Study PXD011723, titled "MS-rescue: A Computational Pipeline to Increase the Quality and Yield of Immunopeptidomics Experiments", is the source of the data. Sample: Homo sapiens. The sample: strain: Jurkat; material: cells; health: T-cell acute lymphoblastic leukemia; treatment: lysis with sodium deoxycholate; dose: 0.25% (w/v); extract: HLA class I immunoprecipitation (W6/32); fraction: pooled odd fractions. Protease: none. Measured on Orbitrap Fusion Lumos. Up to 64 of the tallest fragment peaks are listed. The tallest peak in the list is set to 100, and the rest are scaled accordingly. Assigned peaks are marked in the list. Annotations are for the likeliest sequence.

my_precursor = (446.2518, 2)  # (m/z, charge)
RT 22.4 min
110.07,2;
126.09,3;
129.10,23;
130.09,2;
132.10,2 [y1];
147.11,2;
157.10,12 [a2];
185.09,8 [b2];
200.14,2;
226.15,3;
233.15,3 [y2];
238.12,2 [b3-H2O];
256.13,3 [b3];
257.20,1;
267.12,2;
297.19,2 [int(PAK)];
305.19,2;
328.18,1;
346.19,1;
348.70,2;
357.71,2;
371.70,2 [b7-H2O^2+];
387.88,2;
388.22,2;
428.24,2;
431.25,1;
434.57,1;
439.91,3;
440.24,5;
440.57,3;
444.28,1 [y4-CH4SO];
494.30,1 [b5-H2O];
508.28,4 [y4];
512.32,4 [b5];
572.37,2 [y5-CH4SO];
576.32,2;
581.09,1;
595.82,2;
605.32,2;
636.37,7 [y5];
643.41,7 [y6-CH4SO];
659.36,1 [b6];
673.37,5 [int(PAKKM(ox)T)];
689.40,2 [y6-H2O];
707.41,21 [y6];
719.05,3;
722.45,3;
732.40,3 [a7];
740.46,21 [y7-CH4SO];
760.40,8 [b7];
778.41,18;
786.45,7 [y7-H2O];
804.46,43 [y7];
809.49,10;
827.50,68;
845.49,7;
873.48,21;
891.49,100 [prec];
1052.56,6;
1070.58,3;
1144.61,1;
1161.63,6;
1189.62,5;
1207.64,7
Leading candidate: SPAKKM(ox)TL
Confidence in the match: secure, 99%
PTMs: oxidation on M6
Formula: C38H70N10O12S
Precursor mass error: -0.6 ppm
Protein match: Forkhead box protein J2 (FOXJ2, Q9P0K8)
Residues: 82-89
Protein's organism: Homo sapiens